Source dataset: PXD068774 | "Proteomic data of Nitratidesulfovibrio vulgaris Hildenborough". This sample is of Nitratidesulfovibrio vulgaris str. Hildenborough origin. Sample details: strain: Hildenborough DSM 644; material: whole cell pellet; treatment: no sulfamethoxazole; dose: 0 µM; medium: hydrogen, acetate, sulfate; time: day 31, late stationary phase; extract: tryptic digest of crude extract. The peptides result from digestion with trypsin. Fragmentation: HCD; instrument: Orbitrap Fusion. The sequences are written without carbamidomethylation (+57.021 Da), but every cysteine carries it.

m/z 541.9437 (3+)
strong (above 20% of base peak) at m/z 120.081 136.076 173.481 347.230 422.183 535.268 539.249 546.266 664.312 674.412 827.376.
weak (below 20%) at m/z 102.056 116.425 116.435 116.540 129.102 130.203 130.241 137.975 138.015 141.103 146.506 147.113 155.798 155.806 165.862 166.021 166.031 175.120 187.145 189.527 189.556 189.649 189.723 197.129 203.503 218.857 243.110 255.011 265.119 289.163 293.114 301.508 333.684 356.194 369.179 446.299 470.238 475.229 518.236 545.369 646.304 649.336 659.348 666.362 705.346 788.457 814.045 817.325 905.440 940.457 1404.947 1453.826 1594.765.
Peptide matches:
1. LNQNLTIYELSCR, probability 0.99
Mods: only the fixed ones; Elemental formula: C69H114N20O23S; Error: +0.4 ppm; Matched intensity: 45%; Backbone bonds with an ion: 8 of 12; Protein match: Hydrogenase accessory protein HypB (hypB, Q729M1); Position in protein: 185-197; Species: Nitratidesulfovibrio vulgaris; Measured neutral mass: 1622.809 Da; Residues the ladder does not order: L1-Q3, L5-T6, S11-C12
Explained peaks: y1 175.120 | y3 422.183 | y4 535.268 | y5 664.312 | y6 827.376 | y7 940.457 | b3 356.194 | b4 470.238 | y4-NH3 518.236 | y5-H2O 646.304 | b6-H2O 666.362 | int(NQ) 243.110 | int(YE-CO) 265.119 | int(YE) 293.114 | Imm-E 102.056 | Imm-Y 136.076